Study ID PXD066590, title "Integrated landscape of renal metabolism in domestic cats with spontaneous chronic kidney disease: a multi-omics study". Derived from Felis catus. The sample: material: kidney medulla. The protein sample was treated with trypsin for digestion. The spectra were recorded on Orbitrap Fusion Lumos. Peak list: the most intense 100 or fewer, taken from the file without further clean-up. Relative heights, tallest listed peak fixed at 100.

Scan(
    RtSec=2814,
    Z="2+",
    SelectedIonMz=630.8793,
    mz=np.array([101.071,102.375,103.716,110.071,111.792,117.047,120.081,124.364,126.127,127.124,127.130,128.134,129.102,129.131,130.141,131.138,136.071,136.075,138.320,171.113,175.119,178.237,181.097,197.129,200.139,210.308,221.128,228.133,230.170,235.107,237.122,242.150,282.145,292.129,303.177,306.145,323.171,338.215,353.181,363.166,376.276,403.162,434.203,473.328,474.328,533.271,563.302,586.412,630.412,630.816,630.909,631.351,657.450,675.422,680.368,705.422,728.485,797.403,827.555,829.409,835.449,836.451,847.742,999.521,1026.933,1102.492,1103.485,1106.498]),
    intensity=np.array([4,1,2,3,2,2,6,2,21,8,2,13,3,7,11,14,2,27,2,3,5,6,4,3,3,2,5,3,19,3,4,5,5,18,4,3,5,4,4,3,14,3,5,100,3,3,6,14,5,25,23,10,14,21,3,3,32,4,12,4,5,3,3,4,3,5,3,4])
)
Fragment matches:
* 376.276 = y(1) +K(tmt)
* 473.328 = y(2) +P
* 586.412 = y(3) +L
* 657.450 = y(4) +A
* 728.485 = y(5) +A
* 827.555 = y(6) +V
* 306.145 = b(3) +AAY
* 434.203 = b(4) +Q
* 533.271 = b(5) +V
* 171.113 = int. VA
* 200.139 = int. QV-28
* 228.133 = int. QV
* 235.107 = int. AY
* 242.150 = int. VAA
* 292.129 = int. YQ
* 363.166 = int. AYQ
* 101.071 = imm(Q)
* 136.075 = imm(Y)
* 230.170 = intact tag
* 126.127 = tag reporter
* 127.124 = tag reporter
* 127.130 = tag reporter
* 128.134 = tag reporter
* 129.131 = tag reporter
* 130.141 = tag reporter
* 131.138 = tag reporter
* 474.328 = y(2) iso1
Likeliest peptide: AAYQVAALPK(tmt)
How sure: very strong
Modified residues: a TMT 6/10/11-plex tag on K10
Molecular formula: C56[13C]4H98N13[15N]O15
Calculated mass: 1259.7441 Da
Mass error: -0.0 ppm
Protein match: 2-iminobutanoate/2-iminopropanoate deaminase (A0ABI7YKF6)
Protein's organism: Felis catus
Measured neutral mass: 1259.744 Da
Order not fixed by the main ion series: A1-Y3